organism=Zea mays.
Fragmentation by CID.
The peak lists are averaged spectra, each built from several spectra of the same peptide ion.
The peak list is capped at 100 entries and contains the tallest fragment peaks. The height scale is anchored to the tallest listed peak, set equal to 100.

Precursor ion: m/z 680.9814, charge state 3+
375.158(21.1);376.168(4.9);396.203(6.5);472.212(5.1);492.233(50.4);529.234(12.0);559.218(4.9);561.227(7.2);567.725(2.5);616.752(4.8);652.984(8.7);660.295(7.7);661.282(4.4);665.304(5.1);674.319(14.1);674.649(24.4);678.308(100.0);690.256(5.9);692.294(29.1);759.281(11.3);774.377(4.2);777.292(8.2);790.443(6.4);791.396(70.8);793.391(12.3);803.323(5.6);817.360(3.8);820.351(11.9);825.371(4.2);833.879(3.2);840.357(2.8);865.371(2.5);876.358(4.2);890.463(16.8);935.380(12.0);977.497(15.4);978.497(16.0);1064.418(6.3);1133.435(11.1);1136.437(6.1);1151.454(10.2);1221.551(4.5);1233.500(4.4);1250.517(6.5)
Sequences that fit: {"PYNPGYQDESVLWTESR": "confident"}
Modified residues: none; Intensity explained: 79%; Backbone bonds with an ion: 11 of 16
Fragment matches: 492.23 y4, 678.31 y5, 791.40 y6, 396.20 y6^2, 890.46 y7, 977.50 y8, 1221.55 y10, 833.88 y14^2, 375.16 b3, 472.21 b4, 529.23 b5, 692.29 b6, 820.35 b7, 935.38 b8, 1064.42 b9, 1151.45 b10, 1250.52 b11, 660.30 y5-18, 661.28 y5-17, 774.38 y6-17, 825.37 y14-17^2, 803.32 b7-17, 1133.44 b10-18, 1233.50 b11-17, 561.23 internal PGYQD, 690.26 internal PGYQDE, 376.17 b3+i, 978.50 y8+i